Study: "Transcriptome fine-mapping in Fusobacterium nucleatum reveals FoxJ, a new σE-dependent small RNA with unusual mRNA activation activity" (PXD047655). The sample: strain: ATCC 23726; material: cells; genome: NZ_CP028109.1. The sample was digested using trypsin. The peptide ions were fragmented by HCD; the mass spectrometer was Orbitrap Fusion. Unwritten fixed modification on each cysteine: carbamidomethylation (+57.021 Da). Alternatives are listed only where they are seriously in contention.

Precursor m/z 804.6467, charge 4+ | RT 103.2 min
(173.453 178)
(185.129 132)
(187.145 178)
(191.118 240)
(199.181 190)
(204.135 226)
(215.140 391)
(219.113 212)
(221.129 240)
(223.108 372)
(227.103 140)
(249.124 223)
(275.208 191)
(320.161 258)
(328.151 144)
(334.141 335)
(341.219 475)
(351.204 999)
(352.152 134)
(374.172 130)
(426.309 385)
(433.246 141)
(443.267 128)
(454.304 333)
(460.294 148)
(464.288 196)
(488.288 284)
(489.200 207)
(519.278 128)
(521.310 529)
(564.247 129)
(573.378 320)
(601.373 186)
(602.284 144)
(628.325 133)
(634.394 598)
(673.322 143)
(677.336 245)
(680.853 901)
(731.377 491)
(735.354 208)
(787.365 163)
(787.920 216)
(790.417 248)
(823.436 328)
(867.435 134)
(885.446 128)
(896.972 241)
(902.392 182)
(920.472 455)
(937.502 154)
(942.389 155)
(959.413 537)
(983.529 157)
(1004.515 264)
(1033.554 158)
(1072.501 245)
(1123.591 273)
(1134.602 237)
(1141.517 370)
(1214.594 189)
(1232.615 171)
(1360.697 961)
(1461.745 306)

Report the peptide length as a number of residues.
29 amino acid residues.

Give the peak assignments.
275.208 [y2 +KK], 519.278 [y4 +DE], 735.354 [y6 +TD], 920.472 [y8 +GK], 1033.554 [y9 +L], 1134.602 [y10 +T], 1360.697 [y12 +PE], 680.853 [y12^2], 1461.745 [y13 +T], 731.377 [y13^2], 787.920 [y14^2 +I], 823.436 [y15^2 +A], 896.972 [y16^2 +F], 602.284 [b5], 673.322 [b6 +A], 787.365 [b7 +N], 902.392 [b8 +D], 959.413 [b9 +G], 1072.501 [b10 +I], 942.389 [b9-NH3], 1141.517 [b11-H2O], 320.161 [TFA internal], 328.151 [TPE internal], 334.141 [SYT-H2O internal], 352.152 [SYT internal], 374.172 [PFE internal], 433.246 [TFAI internal], 489.200 [PFED internal]

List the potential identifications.
LPFEDANDGISYTFAITPETLGKTDDEKK
Match probability: 98%
Other candidates: none

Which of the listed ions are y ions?
y2, y4, y6, y8, y9, y10, y12, y13, y14, y15 and y16.